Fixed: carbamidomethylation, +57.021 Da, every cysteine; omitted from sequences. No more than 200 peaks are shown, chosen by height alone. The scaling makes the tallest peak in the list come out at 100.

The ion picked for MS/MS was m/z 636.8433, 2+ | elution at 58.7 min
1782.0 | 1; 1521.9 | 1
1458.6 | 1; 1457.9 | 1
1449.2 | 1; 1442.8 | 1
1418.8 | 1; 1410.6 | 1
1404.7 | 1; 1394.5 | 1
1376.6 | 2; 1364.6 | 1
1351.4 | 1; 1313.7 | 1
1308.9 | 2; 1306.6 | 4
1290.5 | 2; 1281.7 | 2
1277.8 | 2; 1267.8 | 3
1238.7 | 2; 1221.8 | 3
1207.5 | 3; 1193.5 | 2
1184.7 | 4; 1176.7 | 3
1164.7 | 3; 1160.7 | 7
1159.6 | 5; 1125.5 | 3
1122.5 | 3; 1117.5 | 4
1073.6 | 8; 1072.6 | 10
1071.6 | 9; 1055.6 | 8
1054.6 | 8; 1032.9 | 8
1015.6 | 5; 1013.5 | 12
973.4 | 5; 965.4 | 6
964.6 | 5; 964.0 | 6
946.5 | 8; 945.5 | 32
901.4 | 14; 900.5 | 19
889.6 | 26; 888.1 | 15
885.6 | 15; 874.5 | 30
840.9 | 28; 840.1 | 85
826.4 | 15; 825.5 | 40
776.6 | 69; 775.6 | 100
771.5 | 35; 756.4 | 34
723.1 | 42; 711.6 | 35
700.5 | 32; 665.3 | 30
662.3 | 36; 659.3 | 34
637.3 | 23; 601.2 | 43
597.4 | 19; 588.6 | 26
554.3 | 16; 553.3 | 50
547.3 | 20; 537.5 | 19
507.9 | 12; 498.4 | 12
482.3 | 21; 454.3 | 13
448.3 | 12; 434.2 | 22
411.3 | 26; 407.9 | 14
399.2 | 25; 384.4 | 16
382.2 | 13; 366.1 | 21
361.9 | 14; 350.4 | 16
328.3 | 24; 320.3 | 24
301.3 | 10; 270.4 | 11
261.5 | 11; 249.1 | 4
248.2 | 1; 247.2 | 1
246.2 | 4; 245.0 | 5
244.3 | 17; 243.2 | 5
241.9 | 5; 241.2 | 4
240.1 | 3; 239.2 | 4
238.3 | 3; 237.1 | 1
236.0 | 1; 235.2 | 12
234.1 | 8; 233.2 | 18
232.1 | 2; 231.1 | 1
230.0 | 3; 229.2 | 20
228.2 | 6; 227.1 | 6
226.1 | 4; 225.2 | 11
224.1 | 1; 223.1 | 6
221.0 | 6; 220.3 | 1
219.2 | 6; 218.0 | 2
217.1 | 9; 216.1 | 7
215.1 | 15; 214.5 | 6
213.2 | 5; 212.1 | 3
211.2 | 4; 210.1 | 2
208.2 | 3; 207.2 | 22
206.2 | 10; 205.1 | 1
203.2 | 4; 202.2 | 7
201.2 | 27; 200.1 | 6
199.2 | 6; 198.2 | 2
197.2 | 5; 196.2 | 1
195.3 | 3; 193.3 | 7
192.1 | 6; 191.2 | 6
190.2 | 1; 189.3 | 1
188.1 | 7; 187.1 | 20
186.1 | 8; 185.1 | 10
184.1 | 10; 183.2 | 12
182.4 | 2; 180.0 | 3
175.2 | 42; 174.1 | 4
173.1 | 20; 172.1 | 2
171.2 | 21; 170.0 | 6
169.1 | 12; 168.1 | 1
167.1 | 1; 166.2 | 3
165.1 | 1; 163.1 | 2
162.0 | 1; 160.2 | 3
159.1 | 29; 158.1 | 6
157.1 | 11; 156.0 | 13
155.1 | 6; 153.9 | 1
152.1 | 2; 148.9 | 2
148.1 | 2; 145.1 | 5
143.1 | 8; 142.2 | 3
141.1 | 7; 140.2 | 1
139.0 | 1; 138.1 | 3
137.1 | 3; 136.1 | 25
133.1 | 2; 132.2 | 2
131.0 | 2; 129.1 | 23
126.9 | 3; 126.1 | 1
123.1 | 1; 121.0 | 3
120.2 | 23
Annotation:
mz,ion
175.2,y1 +R
547.3,y5
662.3,y6 +D
775.6,y7 +I
874.5,y8 +V
945.5,y9 +A
1159.6,y11 +DV
229.2,b2 +ID
328.3,b3 +V
399.2,b4 +A
498.4,b5 +V
211.2,b2-H2O
201.2,a2
946.5,y9 13C
Proposed sequence: IDVAVIDTAAER [0.90]
Modified residues: none; Calculated monoisotopic mass: 1271.6721 Da; Error: -0.1 ppm; Precursor neutral mass: 1271.672 Da; Order taken from the database: T8-E11

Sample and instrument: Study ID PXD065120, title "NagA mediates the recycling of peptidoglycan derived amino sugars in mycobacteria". The sample under study is from Mycolicibacterium smegmatis. Cleaved with trypsin. The measurements were made on Orbitrap Fusion. Fragment m/z values are accurate only to about 0.5.